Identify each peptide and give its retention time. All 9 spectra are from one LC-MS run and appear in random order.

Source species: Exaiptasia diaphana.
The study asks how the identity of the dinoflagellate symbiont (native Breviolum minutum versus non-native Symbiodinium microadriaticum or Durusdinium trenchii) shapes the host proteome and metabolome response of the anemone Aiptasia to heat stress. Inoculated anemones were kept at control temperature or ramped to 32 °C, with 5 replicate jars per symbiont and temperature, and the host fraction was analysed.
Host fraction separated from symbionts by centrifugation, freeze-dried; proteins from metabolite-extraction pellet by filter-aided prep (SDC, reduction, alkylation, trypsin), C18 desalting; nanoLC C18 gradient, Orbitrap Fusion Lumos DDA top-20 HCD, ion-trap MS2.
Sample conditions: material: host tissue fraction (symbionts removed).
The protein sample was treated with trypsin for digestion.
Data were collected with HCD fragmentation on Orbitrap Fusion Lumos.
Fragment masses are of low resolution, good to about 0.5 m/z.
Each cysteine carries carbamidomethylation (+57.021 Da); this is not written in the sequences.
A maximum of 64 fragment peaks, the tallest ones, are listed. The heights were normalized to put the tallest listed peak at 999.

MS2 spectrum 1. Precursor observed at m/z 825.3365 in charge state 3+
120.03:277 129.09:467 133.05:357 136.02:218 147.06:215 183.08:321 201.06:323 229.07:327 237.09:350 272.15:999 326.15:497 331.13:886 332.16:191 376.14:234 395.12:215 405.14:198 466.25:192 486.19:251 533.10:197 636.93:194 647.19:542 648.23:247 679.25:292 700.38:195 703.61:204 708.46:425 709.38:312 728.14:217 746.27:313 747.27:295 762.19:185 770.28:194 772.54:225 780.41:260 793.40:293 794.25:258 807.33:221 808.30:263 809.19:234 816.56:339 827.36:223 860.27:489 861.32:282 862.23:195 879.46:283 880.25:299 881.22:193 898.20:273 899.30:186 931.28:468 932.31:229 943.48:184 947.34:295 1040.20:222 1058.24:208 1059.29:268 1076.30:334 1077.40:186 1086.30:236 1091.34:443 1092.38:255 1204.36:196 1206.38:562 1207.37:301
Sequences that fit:
1) TYDECGTACPLDCANVNSDPSK, probability 0.99
Assignments: 129.09 (y(1)-H2O), 136.02 (Imm-Y), 147.06 (y(1)), 237.09 (a(2)), 331.13 (y(3)), 466.25 (y(9)^2), 533.10 (y(5)), 647.19 (y(6)), 648.23 (y(6)+i), 708.46 (y(13)^2), 746.27 (y(7)), 860.27 (y(8)), 861.32 (y(8)+i), 880.25 (b(8)-H2O), 881.22 (b(8)-H2O+i), 898.20 (b(8)), 899.30 (b(8)+i), 931.28 (y(9)), 932.31 (y(9)+i), 1040.20 (b(9)-H2O), 1058.24 (b(9)), 1091.34 (y(10)), 1092.38 (y(10)+i), 1206.38 (y(11)), 1207.37 (y(11)+i)
RT (min): 50.4

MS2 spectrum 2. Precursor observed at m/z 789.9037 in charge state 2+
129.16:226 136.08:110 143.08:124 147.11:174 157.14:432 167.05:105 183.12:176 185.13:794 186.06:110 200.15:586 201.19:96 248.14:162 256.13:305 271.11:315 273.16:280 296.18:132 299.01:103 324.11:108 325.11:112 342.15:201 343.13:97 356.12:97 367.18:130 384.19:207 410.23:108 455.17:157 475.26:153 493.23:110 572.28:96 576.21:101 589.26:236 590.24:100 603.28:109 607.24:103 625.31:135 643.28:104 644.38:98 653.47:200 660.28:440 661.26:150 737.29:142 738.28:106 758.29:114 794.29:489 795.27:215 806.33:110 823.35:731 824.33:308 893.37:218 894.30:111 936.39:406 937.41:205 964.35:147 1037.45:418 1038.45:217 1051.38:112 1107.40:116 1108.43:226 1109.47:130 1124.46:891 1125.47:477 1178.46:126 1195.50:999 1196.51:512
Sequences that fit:
1) AIAQSGSAVGPFSCVK, probability 0.99
Assignments: 147.11 (y(1)), 157.14 (a(2)), 167.05 (b(2)-H2O), 185.13 (b(2)), 256.13 (b(3)), 356.12 (a(4)), 367.18 (b(4)-NH3), 384.19 (b(4)), 493.23 (y(4)), 737.29 (y(6)), 794.29 (y(7)), 795.27 (y(7)+i), 893.37 (y(8)), 894.30 (y(8)+i), 964.35 (y(9)), 1051.38 (y(10)), 1108.43 (y(11)), 1109.47 (y(11)+i), 1178.46 (y(12)-NH3), 1195.50 (y(12)), 1196.51 (y(12)+i)
RT (min): 51.3

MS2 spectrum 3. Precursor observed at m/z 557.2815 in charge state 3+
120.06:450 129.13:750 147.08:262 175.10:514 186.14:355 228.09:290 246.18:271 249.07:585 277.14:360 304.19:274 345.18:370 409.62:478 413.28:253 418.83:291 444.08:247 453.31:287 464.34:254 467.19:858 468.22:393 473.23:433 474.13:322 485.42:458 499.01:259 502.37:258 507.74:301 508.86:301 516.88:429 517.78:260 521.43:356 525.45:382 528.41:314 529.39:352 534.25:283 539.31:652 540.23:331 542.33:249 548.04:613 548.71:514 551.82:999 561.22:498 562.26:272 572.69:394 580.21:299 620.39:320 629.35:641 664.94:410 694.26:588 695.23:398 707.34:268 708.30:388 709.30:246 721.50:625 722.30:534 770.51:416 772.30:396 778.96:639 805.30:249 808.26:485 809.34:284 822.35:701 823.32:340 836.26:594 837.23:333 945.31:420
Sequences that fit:
1) INNALAQHSTSETQR, probability 0.99
Assignments: 175.10 (y(1)), 228.09 (b(2)), 413.28 (b(4)), 464.34 (y(8)-H2O^2), 473.23 (y(8)^2), 572.69 (y(10)^2), 580.21 (b(6)-NH3), 620.39 (y(5)), 629.35 (y(11)^2), 664.94 (y(12)^2), 707.34 (b(7)-H2O), 721.50 (y(6) or y(13)^2), 778.96 (y(14)^2), 808.26 (y(7)), 809.34 (y(7)+i), 945.31 (y(8))
RT (min): 22.2

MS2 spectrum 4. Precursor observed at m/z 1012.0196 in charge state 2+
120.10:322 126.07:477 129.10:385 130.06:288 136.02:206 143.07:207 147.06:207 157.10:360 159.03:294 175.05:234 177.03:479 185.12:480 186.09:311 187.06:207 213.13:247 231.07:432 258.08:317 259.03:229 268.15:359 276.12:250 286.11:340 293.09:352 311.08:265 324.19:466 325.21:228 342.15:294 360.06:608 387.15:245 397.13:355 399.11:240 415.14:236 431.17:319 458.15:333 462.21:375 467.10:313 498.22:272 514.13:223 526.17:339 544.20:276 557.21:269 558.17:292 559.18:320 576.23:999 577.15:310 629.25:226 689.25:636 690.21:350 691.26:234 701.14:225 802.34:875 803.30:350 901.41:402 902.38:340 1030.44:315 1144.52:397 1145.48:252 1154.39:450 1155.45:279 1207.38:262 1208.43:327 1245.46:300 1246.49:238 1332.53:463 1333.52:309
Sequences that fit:
1) ALTEEFSTNEVLINSVEK, probability 0.99
Assignments: 120.10 (Imm-F), 129.10 (y(1)-H2O), 147.06 (y(1)), 157.10 (a(2)), 185.12 (b(2)), 258.08 (a(3)), 268.15 (b(3)-H2O), 276.12 (y(2)), 286.11 (b(3)), 387.15 (a(4)), 397.13 (b(4)-H2O), 415.14 (b(4)), 462.21 (y(4)), 526.17 (b(5)-H2O), 544.20 (b(5)), 558.17 (y(5)-H2O), 576.23 (y(5)), 577.15 (y(5)+i), 689.25 (y(6)), 690.21 (y(6)+i), 691.26 (b(6)), 802.34 (y(7)), 803.30 (y(7)+i), 901.41 (y(8)), 1030.44 (y(9)), 1144.52 (y(10)), 1145.48 (y(10)+i), 1245.46 (y(11)), 1246.49 (y(11)+i), 1332.53 (y(12)), 1333.52 (y(12)+i)
RT (min): 74.0

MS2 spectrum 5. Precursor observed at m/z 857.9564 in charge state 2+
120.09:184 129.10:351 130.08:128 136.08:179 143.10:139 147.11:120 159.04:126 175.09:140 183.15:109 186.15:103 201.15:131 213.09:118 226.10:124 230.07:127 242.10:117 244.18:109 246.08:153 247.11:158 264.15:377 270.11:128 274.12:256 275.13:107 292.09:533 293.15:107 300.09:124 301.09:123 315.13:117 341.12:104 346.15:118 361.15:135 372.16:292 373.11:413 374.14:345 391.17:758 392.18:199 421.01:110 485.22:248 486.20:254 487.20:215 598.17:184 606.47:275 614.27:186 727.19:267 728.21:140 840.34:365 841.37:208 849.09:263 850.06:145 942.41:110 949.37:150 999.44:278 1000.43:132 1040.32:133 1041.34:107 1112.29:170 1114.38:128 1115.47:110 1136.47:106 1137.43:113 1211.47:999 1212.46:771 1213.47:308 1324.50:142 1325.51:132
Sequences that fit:
1) QYVLPDGSQIEIGPAK, probability 0.99
Assignments: 129.10 (y(1)-H2O), 136.08 (Imm-Y), 147.11 (y(1)), 264.15 (a(2)), 274.12 (b(2)-H2O), 292.09 (b(2)), 315.13 (y(3)), 372.16 (y(4)), 373.11 (b(3)-H2O), 391.17 (b(3)), 392.18 (b(3)+i), 485.22 (y(5)), 486.20 (b(4)-H2O), 606.47 (y(12)^2), 614.27 (y(6)), 849.09 (precursor-H2O^2), 942.41 (y(9)), 999.44 (y(10)), 1000.43 (y(10)+i), 1114.38 (y(11)), 1115.47 (y(11)+i), 1211.47 (y(12)), 1212.46 (y(12)+i), 1324.50 (y(13)), 1325.51 (y(13)+i)
RT (min): 68.0

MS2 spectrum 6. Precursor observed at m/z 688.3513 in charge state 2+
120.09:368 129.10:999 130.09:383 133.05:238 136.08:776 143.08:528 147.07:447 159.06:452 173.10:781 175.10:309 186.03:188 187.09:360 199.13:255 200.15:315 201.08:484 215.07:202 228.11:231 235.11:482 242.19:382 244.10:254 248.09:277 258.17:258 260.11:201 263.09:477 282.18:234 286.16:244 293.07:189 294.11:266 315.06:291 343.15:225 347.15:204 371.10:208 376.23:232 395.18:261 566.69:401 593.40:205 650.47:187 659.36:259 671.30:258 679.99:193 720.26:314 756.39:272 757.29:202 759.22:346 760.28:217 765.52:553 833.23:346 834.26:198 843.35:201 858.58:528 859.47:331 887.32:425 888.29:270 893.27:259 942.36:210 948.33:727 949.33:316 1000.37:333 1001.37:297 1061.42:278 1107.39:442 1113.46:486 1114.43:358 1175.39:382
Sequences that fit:
1) SLNLDLSDEELK, probability 0.99
Assignments: 129.10 (y(1)-H2O), 147.07 (y(1)), 173.10 (a(2)), 201.08 (b(2)), 242.19 (y(2)-H2O), 260.11 (y(2)), 315.06 (b(3)), 371.10 (y(3)-H2O), 720.26 (y(6)), 833.23 (y(7)), 834.26 (y(7)+i), 948.33 (y(8)), 949.33 (y(8)+i), 1061.42 (y(9)), 1175.39 (y(10))
RT (min): 64.9

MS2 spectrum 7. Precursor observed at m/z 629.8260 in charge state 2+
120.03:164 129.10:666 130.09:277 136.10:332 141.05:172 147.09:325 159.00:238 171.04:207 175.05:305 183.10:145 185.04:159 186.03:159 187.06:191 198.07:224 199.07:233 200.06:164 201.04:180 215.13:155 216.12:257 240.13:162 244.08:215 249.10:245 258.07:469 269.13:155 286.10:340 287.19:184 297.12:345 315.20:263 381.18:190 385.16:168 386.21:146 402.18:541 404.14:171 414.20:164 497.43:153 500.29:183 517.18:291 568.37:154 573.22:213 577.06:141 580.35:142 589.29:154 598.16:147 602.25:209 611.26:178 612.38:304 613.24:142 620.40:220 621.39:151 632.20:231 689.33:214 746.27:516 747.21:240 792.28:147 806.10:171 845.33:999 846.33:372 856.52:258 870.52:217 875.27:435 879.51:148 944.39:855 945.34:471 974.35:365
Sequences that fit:
1) GASVVVNDLGGDR, probability 0.99
Assignments: 129.10 (b(2)), 175.05 (y(1)), 198.07 (b(3)-H2O), 216.12 (b(3)), 297.12 (b(4)-H2O), 315.20 (b(4)), 404.14 (y(4)), 414.20 (b(5)), 517.18 (y(5)), 632.20 (y(6)), 746.27 (y(7)), 747.21 (y(7)+i), 845.33 (y(8)), 846.33 (y(8)+i), 944.39 (y(9)), 945.34 (y(9)+i)
RT (min): 43.0

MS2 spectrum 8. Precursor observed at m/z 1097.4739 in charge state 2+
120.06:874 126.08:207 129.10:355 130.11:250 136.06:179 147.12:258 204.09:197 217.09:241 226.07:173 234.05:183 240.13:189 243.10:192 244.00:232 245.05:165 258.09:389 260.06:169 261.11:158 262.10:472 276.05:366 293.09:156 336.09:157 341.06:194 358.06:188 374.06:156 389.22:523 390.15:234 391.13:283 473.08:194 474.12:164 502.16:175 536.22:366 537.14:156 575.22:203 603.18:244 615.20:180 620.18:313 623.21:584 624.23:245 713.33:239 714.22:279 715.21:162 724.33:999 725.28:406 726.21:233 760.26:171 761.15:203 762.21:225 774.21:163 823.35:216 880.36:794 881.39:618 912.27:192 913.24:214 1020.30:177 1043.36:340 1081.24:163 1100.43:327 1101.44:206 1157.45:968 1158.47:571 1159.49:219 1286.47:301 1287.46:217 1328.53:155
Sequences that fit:
1) FNENDCQEGGYGVTSFLEK, probability 0.99
Assignments: 129.10 (y(1)-H2O), 136.06 (Imm-Y), 147.12 (y(1)), 234.05 (a(2)), 244.00 (b(2)-H2O), 258.09 (y(2)-H2O), 262.10 (b(2)), 276.05 (y(2)), 374.06 (b(3)-NH3), 389.22 (y(3)), 391.13 (b(3)), 536.22 (y(4)), 537.14 (y(4)+i), 603.18 (b(5)-NH3), 620.18 (b(5)), 623.21 (y(5)), 624.23 (y(5)+i), 724.33 (y(6)), 725.28 (y(6)+i), 762.21 (b(6)-H2O), 823.35 (y(7)), 880.36 (y(8)), 1020.30 (b(8)-NH3), 1043.36 (y(9)), 1100.43 (y(10)), 1101.44 (y(10)+i), 1157.45 (y(11)), 1158.47 (y(11)+i), 1286.47 (y(12)), 1287.46 (y(12)+i)
RT (min): 69.1

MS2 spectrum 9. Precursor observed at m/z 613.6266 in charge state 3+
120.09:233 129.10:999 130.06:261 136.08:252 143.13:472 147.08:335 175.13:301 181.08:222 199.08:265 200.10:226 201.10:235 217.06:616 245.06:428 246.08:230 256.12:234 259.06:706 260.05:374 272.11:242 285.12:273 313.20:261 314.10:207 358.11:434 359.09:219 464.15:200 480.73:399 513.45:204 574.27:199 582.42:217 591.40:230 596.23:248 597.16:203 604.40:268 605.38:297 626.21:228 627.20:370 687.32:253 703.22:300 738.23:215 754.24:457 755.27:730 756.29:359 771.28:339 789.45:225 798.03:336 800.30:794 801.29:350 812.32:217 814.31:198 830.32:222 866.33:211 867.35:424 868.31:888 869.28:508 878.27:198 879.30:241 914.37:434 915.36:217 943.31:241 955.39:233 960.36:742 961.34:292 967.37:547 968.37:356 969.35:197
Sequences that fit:
1) DESYKQQPCEQSLVK, probability 0.99
Assignments: 129.10 (y(1)-H2O), 136.08 (Imm-Y), 147.08 (y(1)), 217.06 (a(2)), 245.06 (b(2)), 480.73 (y(8)^2), 574.27 (y(5)), 703.22 (y(6)), 754.24 (y(12)^2), 798.03 (y(13)^2), 879.30 (b(7)), 960.36 (y(8)), 961.34 (y(8)+i)
RT (min): 35.0